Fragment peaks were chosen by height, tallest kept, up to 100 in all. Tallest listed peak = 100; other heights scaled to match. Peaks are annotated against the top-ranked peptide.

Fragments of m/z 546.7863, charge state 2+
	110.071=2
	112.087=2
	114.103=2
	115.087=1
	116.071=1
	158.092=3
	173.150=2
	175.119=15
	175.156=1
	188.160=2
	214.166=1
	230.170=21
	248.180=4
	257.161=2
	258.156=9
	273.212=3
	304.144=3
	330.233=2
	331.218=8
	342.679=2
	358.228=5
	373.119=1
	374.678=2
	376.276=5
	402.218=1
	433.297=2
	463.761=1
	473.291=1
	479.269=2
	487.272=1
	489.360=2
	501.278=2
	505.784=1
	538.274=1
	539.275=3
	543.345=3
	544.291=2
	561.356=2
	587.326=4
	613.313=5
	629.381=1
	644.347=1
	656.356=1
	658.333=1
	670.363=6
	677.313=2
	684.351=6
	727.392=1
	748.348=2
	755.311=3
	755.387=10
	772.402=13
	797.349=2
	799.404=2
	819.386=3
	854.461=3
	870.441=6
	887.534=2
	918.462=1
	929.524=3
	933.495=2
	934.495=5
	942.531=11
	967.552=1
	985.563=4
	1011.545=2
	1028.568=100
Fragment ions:
| m/z | ion |
|---|---|
| 175.119 | y1 |
| 587.326 | y6 |
| 677.313 | b4 |
| 748.348 | b5 |
| 819.386 | b6 |
| 918.462 | b7 |
| 158.092 | y1-NH3 |
| 257.161 | y2-NH3 |
| 670.363 | y7-CH4SO |
| 613.313 | b4-CH4SO |
| 684.351 | b5-CH4SO |
| 755.387 | b6-CH4SO |
| 854.461 | b7-CH4SO |
| 331.218 | a1 |
| 538.274 | precursor-NH3++ |
| 112.087 | imm R-NH3 |
| 230.170 | tag ion |
Call: [+229.1629]-EM[+15.9949]GNAAVR
Confidence: fairly confident, 90%
Modifications: a TMT 6/10/11-plex tag on the N-terminus and oxidation on M2
Chemical formula: C41[13C]4H78N13[15N]O15S
Calculated mass: 1091.5596 Da
Mass error: -1.5 ppm
Explained intensity: 29%
Backbone bonds with an ion: 5 of 7
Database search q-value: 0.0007
Precursor neutral mass: 1091.558 Da
Order not shown by the fragments: E1-M2, G3-N4

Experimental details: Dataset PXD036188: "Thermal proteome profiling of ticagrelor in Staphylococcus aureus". The sample originates from Staphylococcus aureus. Sample details: tmt mix: ticagrelor doses and temperatures (2D thermal proteome profiling). Proteolytic enzyme: trypsin. Instrument | Q Exactive.